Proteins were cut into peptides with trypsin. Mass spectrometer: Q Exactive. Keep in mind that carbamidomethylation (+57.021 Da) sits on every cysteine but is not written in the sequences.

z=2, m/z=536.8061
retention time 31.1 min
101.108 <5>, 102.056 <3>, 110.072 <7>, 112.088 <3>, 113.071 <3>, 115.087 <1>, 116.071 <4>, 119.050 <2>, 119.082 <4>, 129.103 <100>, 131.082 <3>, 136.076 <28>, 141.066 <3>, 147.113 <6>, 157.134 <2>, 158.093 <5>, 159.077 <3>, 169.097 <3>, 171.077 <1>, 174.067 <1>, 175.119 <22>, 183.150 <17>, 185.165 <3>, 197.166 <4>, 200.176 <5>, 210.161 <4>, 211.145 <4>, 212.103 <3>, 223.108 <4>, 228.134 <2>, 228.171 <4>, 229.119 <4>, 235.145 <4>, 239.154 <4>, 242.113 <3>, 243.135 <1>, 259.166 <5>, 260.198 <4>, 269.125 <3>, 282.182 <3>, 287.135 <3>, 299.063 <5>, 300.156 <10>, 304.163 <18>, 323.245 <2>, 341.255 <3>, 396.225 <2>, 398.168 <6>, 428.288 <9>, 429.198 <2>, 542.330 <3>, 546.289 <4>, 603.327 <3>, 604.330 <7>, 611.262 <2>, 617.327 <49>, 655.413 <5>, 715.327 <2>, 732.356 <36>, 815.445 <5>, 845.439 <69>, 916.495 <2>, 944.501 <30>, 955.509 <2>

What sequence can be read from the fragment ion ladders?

The precursor at m/z 536.8061, charge 2+, has a neutral mass of 1071.598 Da.

y-ion series, C-terminus onward, starting at 19.018 (water plus a proton):
y1 175.119: +156.101 = R
y2 304.163: +129.044 = E
y4 546.289: +242.126 = a gap (could be E + L/I, or K + N, in either order)
y5 617.327: +71.038 = A
y6 732.356: +115.029 = D
y7 845.439: +113.083 = L/I
y8 944.501: +99.062 = V
From the final y ion to the whole peptide (MH+): 128.10 = K

The b ions, taken from the N-terminus, build up from a proton (1.007):
b2 228.171: +227.164 = a gap (could be K + V, in either order)
b3 341.255: +113.084 = L/I

What the steps support is KVLDA{242.126}ER; they leave the rest open. L is written for L/I.

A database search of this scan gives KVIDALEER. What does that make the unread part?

Gap 242.126 -> LE (242.127)
Its calculated mass is 1071.592 Da, and the precursor gives 1071.598.

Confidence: almost certain, 99%
Fragment ions:
101.108  a1
102.056  imm E
112.088  imm R-NH3
158.093  y1-NH3
175.119  y1
200.176  a2
210.161  b2-H2O
211.145  b2-NH3
228.171  b2
229.119  ID internal
243.135  LE internal
287.135  y2-NH3
300.156  IDA internal
304.163  y2
323.245  b3-H2O
341.255  b3
429.198  DALE internal
546.289  y4
617.327  y5
715.327  y6-NH3
732.356  y6
845.439  y7
944.501  y8